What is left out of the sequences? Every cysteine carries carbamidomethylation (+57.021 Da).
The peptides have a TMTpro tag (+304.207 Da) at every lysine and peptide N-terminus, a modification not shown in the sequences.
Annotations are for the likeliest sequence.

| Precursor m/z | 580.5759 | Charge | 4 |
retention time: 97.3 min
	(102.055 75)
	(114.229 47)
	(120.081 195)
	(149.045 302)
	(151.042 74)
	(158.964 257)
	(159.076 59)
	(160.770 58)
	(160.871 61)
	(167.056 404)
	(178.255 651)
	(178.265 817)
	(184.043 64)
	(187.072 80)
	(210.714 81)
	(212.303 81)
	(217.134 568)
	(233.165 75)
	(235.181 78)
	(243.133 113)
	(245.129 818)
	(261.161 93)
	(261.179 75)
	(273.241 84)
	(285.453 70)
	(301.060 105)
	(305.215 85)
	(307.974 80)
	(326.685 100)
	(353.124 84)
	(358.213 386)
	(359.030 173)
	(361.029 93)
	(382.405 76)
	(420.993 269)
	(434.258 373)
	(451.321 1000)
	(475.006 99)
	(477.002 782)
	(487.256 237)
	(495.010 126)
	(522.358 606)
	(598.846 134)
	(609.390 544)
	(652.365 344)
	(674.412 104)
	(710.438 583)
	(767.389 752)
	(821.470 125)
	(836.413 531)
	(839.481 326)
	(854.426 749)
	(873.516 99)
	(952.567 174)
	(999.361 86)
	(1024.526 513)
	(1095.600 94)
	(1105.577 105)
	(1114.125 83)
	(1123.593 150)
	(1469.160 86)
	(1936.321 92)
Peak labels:
- 451.32: y1 +K
- 522.36: y2 +A
- 609.39: y3 +S
- 710.44: y4 +T
- 839.48: y5 +E
- 952.57: y6 +L
- 598.85: y8^2 +PF
- 434.26: b1 +E
- 652.37: b3 +FA
- 767.39: b4 +D
- 854.43: b5 +S
- 1024.53: b7 +LG
- 1123.59: b8 +V
- 821.47: y5-H2O
- 836.41: b5-H2O
- 1105.58: b8-H2O
- 1095.60: a8
- 159.08: internal SA
- 187.07: internal AD
- 217.13: internal PF-CO
- 233.17: internal FL-CO
- 243.13: internal LE
- 245.13: internal PF
- 261.16: internal FL
- 358.21: internal PFL
- 487.26: internal PFLE
- 102.06: E immonium
- 120.08: F immonium
- 305.22: intact tag
Best match: EFADSLGVPFLETSAK
Match confidence: secure
Competing matches: none close
Theoretical neutral mass: 2318.2655 Da
Mass error: +3.9 ppm
Intensity explained: 63%
Taxon: Mus musculus
Neutral mass: 2318.274 Da

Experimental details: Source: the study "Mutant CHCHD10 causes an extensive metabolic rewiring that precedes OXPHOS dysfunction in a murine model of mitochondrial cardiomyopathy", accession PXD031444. Species: Mus musculus. Sample conditions: material: heart. The digest was prepared with trypsin. MS2 spectra: HCD, acquired on Orbitrap Fusion Lumos.